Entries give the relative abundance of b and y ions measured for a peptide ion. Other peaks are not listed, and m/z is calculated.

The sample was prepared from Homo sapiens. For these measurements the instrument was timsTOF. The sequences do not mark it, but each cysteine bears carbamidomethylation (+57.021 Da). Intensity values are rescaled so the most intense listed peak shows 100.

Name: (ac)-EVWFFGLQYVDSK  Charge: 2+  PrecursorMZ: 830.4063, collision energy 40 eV
[
457.208:98% [b(3)+]
604.277:50% [b(4)+]
751.345:100% [b(5)+]
921.451:43% [b(7)+]
1049.509:23% [b(8)+]
1056.536:21% [y(9)+]
1203.604:99% [y(10)+]
1426.668:83% [b(11)+]
]

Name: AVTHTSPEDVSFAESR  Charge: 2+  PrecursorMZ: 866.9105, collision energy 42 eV
[
391.194:65% [y(3)+]
409.219:42% [b(4)+]
510.267:55% [b(5)+]
597.299:100% [b(6)+]
609.299:75% [y(5)+]
696.331:49% [y(6)+]
795.400:61% [y(7)+]
938.421:44% [b(9)+]
1136.522:49% [y(10)+]
1223.554:39% [y(11)+]
1324.602:50% [y(12)+]
]

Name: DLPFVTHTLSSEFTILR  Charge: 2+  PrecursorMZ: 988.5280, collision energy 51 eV
[
572.308:100% [b(5)+]
673.356:69% [b(6)+]
1166.642:74% [y(10)+]
1404.748:66% [y(12)+]
1650.885:53% [y(14)+]
]